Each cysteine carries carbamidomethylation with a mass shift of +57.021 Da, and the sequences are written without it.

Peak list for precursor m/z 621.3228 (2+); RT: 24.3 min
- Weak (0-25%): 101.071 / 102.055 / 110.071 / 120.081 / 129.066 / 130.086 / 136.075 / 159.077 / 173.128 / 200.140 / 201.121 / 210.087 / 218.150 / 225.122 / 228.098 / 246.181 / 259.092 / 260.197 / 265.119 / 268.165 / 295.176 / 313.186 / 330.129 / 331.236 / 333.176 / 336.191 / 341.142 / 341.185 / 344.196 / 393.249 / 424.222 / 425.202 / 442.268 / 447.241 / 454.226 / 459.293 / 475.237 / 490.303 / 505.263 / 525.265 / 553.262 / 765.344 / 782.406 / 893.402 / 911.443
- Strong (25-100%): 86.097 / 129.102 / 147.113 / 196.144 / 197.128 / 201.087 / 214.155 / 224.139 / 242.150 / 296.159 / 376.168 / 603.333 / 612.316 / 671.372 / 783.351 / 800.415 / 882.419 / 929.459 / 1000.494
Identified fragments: imm L/I 86.097, a1 101.071, imm E 102.055, y1-H2O 129.102, y1-NH3 130.086, y1 147.113, y2-H2O 200.140, int(AE) 201.087, y2-NH3 201.121, a2 214.155, y2 218.150, b2-H2O 224.139, b2-NH3 225.122, b2 242.150, int(EE) 259.092, b3-H2O 295.176, b3-NH3 296.159, b3 313.186, int(AEE) 330.129, y3 331.236, y6^2+ 336.191, b4-H2O 424.222, b4-NH3 425.202, y4-NH3 442.268, int(PDQL) 454.226, y4 459.293, int(PDQLA) 525.265, b5-H2O 553.262, precursor-H2O^2+ 612.316, y6 671.372, b7-H2O 765.344, y7-H2O 782.406, b7 783.351, y7 800.415, b8-H2O 893.402, y8-H2O 911.443, y8 929.459, y9 1000.494
Suggested sequence: QLAEEPDQLAK
Estimated probability: 0.99
Other possibilities: -
Monoisotopic mass: 1240.6299 Da
Mass error: +0.9 ppm
Share of listed intensity explained: 68%
Bond coverage: 8 of 10
Protein: Uncharacterized protein (PSYICH_LOCUS2959, A0A9P0G473)
Protein positions: 39-49
Species: Psylliodes chrysocephalus
Neutral mass: 1240.631 Da

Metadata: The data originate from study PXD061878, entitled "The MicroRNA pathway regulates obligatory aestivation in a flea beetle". Organism(s): Psylliodes chrysocephalus. Sample details: material: whole body, adult females (pool of 4). Enzymatic digestion was performed using trypsin. Fragment spectra were generated by HCD and measured on Q Exactive.